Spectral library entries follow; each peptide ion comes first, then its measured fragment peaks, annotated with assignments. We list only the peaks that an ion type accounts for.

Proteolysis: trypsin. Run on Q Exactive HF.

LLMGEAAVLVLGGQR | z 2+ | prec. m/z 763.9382
175.118	57	y1
199.180	62	a2
227.175	100	b2
258.107	30	GEA internal
417.217	47	y4
530.301	54	y5
629.369	32	y6
742.451	83	y7
841.521	53	y8
912.565	60	y9
983.587	64	y10
1112.630	34	y11
1169.651	66	y12
1300.686	50	y13
1301.684	51	y13 13C
P(correct): 0.99